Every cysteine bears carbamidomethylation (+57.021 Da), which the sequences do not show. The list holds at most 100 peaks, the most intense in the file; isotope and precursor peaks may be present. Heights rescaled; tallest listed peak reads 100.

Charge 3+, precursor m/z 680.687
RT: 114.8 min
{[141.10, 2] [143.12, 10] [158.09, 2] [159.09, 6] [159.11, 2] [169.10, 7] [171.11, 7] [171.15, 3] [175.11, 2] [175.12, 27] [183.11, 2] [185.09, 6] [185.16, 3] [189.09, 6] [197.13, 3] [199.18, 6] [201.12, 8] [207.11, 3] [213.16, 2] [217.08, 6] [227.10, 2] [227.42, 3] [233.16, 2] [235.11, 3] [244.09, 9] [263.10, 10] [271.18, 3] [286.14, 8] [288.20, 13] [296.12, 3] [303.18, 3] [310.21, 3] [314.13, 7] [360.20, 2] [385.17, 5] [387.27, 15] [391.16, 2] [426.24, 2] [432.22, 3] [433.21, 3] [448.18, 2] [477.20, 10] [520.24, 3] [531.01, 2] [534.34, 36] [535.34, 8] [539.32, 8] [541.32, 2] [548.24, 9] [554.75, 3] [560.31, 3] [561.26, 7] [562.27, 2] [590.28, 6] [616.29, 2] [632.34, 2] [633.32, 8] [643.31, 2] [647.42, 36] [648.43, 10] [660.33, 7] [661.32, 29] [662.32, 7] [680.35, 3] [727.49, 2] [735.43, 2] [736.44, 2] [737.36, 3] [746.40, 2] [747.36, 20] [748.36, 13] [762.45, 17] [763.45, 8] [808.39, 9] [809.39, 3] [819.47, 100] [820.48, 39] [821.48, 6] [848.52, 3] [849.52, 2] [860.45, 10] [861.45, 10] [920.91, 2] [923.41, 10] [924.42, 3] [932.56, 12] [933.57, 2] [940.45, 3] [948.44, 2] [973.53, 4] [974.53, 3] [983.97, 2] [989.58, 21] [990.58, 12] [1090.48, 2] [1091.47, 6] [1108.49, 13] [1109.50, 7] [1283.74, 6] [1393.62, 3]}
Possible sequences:
#1 APSEYIFDQGLGDLFVIR, probability 0.99
PTMs: none
Molecular formula: C95H142N22O28
Theoretical neutral mass: 2039.0364 Da
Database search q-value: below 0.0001
Species: Myxococcus xanthus
Residues the ladder does not order: A1-P2, S3-E4
Matched peaks:
ion	m/z
a2	141.10
internal GL-CO	143.12
y1-NH3	158.09
b2	169.10
internal GL	171.11
y1	175.12
internal PS	185.09
internal VI-CO	185.16
internal VI	213.16
internal FD-CO	235.11
internal DQ	244.09
internal FD	263.10
y2-NH3	271.18
internal LGD	286.14
y2	288.20
b4	385.17
y3	387.27
internal FDQ	391.16
internal GDLF	433.21
internal FDQG	448.18
internal PSEY	477.20
a5	520.24
y4	534.34
y4 13C	535.34
b5	548.24
internal PSEYI	590.28
a6	633.32
b6-H2O	643.31
y5	647.42
y5 13C	648.43
b6	661.32
b6 13C	662.32
y6	762.45
y6 13C	763.45
b7	808.39
b7 13C	809.39
y7	819.47
y7 13C	820.48
y7 13C2	821.48
b8	923.41
b8 13C	924.42
y8	932.56
y8 13C	933.57
y9	989.58
y9 13C	990.58
b10-H2O	1090.48
b10-NH3	1091.47
b10	1108.49
b10 13C	1109.50
b13	1393.62
Probable co-eluting peptide: SEPSLAGIPVILISVEEQR [z=3] - b2 217.08, y2 303.18, b3 314.13, y3 432.22, y4 561.26, y5 660.33, y6 747.36, y7 860.45, y8 973.53

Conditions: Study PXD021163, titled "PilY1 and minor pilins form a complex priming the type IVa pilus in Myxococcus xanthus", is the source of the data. Taxon: Myxococcus xanthus DK 1622. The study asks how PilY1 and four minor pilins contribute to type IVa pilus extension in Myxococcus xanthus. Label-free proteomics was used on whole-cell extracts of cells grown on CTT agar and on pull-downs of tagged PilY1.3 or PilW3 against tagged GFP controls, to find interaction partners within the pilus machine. Conditions of this sample: strain: DK1622 derivative. Proteins were proteolysed with trypsin. Instrument for these spectra: Q Exactive.